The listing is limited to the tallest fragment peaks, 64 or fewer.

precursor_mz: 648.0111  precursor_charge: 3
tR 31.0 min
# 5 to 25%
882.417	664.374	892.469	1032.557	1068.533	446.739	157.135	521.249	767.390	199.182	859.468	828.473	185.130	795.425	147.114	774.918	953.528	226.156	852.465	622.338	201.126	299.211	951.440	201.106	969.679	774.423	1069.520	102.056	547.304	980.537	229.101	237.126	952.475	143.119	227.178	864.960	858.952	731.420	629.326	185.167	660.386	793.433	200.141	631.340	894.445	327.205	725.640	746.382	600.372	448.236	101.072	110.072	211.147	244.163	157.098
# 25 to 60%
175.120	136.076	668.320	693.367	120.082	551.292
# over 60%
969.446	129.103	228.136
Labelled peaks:
175.12: y1
852.47: y8
980.54: y9
547.30: y10^2
793.43: y14^2
157.10: b2
228.14: b3
129.10: a2
200.14: a3
327.21: internal GLGV
101.07: Q immonium
102.06: E immonium
110.07: H immonium
136.08: Y immonium
Possible peptides:
1. VGAEYTEVLQGLGVHDVR | very likely, 90%
Molecular formula: C85H136N24O28 | Calculated mass: 1940.9956 Da | Cleavages seen: 7 of 17 | From protein: Cyanophycinase (DEACI_0519, A0A8S0Y1S4) | Taxon: Acididesulfobacillus acetoxydans | Measured neutral mass: 1941.011 Da

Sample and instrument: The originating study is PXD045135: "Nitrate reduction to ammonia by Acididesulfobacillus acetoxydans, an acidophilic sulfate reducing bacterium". The sample material stems from Acididesulfobacillus acetoxydans. Sample conditions: strain: DSM 29876; material: cells; medium: anoxic basal medium with glycerol and yeast extract; time: mid-exponential phase; treatment: sulfate as electron acceptor (20 mM sulfate). Protease used: trypsin. Mass spectrometer: Orbitrap Exploris 480. Fragmentation method: HCD.